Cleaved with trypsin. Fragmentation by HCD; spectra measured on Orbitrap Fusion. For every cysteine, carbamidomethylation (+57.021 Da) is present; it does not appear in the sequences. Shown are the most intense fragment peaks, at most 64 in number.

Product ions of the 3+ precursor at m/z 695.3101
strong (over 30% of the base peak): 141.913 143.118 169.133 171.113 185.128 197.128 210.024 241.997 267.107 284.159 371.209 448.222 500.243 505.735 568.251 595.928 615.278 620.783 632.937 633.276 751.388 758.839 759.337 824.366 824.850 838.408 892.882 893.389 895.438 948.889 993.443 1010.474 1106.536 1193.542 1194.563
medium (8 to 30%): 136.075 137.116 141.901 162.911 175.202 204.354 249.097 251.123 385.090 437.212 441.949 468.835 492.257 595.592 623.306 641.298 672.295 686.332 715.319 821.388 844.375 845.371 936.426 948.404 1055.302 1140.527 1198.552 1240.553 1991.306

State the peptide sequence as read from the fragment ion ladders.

The precursor has m/z 695.3101 and charge 3+, which gives a neutral mass of 2082.908 Da.

With water plus a proton (19.018) as the starting point, the y ladder from the C-terminus reads:
y1 185.128: +166.110 = R(+10.01)
y2 371.209: +186.081 = W
y3 500.243: +129.034 = E
y4 615.278: +115.035 = D
y5 751.388: +136.110 = K(+8.01)
y6 838.408: +87.020 = S
y7 895.438: +57.030 = G
y8 1010.474: +115.036 = D
y10 1240.553: +230.079 = a mass that would fit E + T
Going from the last y ion to the whole peptide (MH+): 843.36 = residues left unassigned

b ladder as read from the N-terminus, with a proton (1.007) as the base:
b2 171.113: +170.106 = a mass that would fit A + V, or G + L/I
b4 437.212: +266.099 = a mass that would fit E + H
b5 568.251: +131.039 = M
b6 715.319: +147.068 = F
b7 844.375: +129.056 = E

Together the steps give (170.106 Da)(266.099 Da)MFE(230.079 Da)DGSK(+8)DEWR(+10), with each open stretch written as its mass.

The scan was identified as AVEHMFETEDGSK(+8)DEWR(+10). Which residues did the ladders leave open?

The gap of 170.106 is AV, calculated 170.106.
The gap of 266.099 is EH, calculated 266.102.
The gap of 230.079 is TE, calculated 230.090.
Calculated mass 2082.907 Da; observed 2082.908 Da.

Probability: 0.99
Fragment matches:
| m/z | ion |
|---|---|
| 185.128 | y1 |
| 371.209 | y2 |
| 500.243 | y3 |
| 615.278 | y4 |
| 751.388 | y5 |
| 838.408 | y6 |
| 895.438 | y7 |
| 448.222 | y7 2+ |
| 1010.474 | y8 |
| 505.735 | y8 2+ |
| 1240.553 | y10 |
| 620.783 | y10 2+ |
| 758.839 | y12 2+ |
| 824.366 | y13 2+ |
| 892.882 | y14 2+ |
| 595.592 | y14 3+ |
| 171.113 | b2 |
| 437.212 | b4 |
| 568.251 | b5 |
| 715.319 | b6 |
| 844.375 | b7 |
| 821.388 | y6-NH3 |
| 993.443 | y8-NH3 |
| 948.404 | y15-H2O 2+ |
| 948.889 | y15-NH3 2+ |
| 143.118 | a2 |
| 249.097 | internal-EH-H2O |
| 267.107 | internal-EH |
| 759.337 | y12 2+ M+1 |
| 893.389 | y14 2+ M+1 |